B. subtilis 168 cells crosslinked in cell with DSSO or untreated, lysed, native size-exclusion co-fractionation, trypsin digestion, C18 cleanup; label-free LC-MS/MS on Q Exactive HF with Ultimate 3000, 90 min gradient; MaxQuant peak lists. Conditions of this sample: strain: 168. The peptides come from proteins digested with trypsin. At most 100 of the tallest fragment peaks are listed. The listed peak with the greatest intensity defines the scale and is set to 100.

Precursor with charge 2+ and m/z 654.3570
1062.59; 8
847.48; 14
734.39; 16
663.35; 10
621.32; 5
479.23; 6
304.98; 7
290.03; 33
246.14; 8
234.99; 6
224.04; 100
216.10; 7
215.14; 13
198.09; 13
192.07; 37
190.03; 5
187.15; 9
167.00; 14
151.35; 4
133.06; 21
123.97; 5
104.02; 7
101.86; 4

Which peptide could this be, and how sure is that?
* INHNIAALNTLN - near certain, 99%

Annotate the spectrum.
[(133.06, "y1"), (246.14, "y2"), (479.23, "b4"), (663.35, "b6"), (734.39, "b7"), (847.48, "b8"), (1062.59, "b10")]

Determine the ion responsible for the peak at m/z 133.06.
At m/z 133.06 the ion is y1, which denotes the last residue (N), charge 1+.

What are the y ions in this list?
y1 and y2.